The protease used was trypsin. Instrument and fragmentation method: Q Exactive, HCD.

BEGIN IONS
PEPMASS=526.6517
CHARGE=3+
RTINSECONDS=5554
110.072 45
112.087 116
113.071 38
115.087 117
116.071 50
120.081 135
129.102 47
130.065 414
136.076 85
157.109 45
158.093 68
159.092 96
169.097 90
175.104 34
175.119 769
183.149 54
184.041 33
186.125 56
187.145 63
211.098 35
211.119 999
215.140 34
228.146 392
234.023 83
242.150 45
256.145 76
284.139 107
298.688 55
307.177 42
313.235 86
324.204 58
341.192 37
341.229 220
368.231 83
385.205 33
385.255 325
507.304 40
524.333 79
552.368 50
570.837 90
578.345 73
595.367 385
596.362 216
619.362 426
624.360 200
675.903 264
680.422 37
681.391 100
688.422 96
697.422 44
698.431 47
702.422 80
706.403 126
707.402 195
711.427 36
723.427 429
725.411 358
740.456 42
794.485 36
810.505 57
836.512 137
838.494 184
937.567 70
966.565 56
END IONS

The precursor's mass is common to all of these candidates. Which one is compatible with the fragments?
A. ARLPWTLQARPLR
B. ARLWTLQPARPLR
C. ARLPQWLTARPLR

Option: A; peptide: ARLPWTLQARPLR. b and y ions matched: 12 for A, 8 for B and 9 for C.

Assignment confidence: secure, 99%
Ion assignments:
imm(R-NH3)	112.087
y1-H2O	157.109
y1-NH3	158.093
imm(W)	159.092
y1	175.119
int. TL-CO	187.145
b2-NH3	211.119
int. TL	215.140
b2	228.146
int. LQ	242.150
int. PW-CO	256.145
int. PW	284.139
a3	313.235
b3-NH3	324.204
b3	341.229
y3-NH3	368.231
y3	385.255
y4-NH3	524.333
y9 2+	570.837
y5-NH3	595.367
y10 2+	619.362
b5	624.360
y11 2+	675.903
b12 2+	702.422
b6-H2O	707.402
y6-NH3	723.427
b6	725.411
y6	740.456
y7-NH3	836.512
b7	838.494
y8-NH3	937.567